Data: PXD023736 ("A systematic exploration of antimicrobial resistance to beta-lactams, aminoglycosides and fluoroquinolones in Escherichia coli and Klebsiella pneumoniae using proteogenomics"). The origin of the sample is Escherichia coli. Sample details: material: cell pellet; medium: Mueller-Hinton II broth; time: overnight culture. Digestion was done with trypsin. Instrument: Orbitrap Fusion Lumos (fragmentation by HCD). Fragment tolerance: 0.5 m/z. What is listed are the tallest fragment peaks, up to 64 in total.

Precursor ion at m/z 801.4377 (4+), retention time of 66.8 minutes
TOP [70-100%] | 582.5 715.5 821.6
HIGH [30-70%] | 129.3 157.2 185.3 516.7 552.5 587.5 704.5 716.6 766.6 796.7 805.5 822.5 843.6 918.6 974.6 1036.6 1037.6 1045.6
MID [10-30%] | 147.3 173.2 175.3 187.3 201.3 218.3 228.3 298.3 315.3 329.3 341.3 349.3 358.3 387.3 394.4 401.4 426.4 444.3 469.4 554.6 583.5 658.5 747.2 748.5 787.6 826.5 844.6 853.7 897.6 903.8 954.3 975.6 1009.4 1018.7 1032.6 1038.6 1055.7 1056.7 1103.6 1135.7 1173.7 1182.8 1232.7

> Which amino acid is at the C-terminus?
That is lysine (K).

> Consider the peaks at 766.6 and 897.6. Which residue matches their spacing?
For a gap of 131.0, the match is methionine (M), with residue mass 131.0.

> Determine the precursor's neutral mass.
Evaluating 4 × (m/z − 1.00728) gives 3201.722 Da.

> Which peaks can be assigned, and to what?
147.3 is y1 +K | 218.3 is y2 +A | 349.3 is y3 +M | 175.3 is y3^2 | 821.6 is y7 | 1036.6 is y9 +SK | 1135.7 is y10 +V | 747.2 is y13^2 +NNE | 796.7 is y14^2 +V | 903.8 is y16^2 +TL | 954.3 is y17^2 +T | 469.4 is b4 | 582.5 is b5 +I | 766.6 is b7 +PS | 897.6 is b8 +M | 1055.7 is b10 +AS | 201.3 is y2-17 | 787.6 is y14-18^2 | 1037.6 is b10-18 | 1182.8 is b22-18^2 | 583.5 is b5 M+1 | 822.5 is y7 M+1 | 1056.7 is b10 M+1

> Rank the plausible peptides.
  KLNLIPSMASIQTTLVNNEVSKPLFDMAK [0.99]